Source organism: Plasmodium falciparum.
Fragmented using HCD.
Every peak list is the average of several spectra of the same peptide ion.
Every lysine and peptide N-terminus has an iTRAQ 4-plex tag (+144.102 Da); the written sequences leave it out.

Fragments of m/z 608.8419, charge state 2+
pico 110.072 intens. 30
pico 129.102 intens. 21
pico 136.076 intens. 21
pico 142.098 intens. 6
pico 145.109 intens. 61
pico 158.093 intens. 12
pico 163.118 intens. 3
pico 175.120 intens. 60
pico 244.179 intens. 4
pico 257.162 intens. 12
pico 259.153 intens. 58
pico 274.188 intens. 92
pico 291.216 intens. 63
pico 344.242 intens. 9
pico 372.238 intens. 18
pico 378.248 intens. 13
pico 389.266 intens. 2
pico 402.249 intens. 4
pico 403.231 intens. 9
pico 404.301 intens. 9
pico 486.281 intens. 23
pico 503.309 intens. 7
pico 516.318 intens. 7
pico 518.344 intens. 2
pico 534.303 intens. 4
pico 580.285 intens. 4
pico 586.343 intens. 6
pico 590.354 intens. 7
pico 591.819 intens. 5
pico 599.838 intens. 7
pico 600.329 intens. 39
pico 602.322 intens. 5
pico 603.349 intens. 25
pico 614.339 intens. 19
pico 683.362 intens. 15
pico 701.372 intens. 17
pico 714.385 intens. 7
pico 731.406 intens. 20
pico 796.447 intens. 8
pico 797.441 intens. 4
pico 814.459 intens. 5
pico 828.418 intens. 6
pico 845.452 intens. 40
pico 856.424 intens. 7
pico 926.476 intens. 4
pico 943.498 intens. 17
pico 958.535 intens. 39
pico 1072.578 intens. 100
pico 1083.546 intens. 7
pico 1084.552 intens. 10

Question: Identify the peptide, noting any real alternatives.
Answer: NLNQSIEVR
ID confidence: firm, 99%

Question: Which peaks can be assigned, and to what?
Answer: 145.11 cleaved tag, 158.09 y1-NH3, 175.12 y1, 257.16 y2-NH3, 259.15 b1, 274.19 y2, 344.24 a2, 372.24 b2, 403.23 y3, 486.28 b3, 516.32 y4, 586.34 a4, 599.84 precursor-H2O^2, 600.33 precursor-NH3^2, 603.35 y5, 614.34 b4, 683.36 b5-H2O, 701.37 b5, 714.39 y6-NH3, 731.41 y6, 796.45 b6-H2O, 797.44 b6-H2O iso1, 814.46 b6, 828.42 y7-NH3, 845.45 y7, 926.48 b7-NH3, 943.50 b7, 958.54 y8